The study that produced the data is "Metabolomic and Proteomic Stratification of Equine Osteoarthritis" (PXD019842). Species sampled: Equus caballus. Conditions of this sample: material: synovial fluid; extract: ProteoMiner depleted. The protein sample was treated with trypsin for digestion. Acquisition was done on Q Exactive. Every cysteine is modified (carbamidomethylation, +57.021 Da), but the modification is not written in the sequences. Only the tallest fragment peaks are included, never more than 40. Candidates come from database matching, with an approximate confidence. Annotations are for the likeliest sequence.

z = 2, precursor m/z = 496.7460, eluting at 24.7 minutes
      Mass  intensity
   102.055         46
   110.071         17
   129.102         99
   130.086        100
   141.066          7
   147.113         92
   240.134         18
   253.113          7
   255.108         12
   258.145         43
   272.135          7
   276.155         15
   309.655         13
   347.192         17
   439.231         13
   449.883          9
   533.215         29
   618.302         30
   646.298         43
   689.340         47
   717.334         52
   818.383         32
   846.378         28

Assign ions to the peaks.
{"147.113": "y1", "276.155": "y2", "347.192": "y3", "439.231": "y7^2", "272.135": "b2", "533.215": "b4", "646.298": "b5", "717.334": "b6", "846.378": "b7", "129.102": "y1-H2O", "130.086": "y1-NH3", "258.145": "y2-H2O", "255.108": "b2-NH3", "618.302": "a5", "689.340": "a6", "818.383": "a7", "102.055": "imm. E"}

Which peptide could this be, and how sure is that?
{"DRCTLAEK": "secure"}

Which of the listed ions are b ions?
b2, b4, b5, b6 and b7.

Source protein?
Cofilin 1 (CFL1, F7DXG8), residues 175 to 182.

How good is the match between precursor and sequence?
The theoretical m/z is 496.7451, which gives an error of +1.8 ppm.

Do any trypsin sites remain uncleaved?
1 missed, following R2.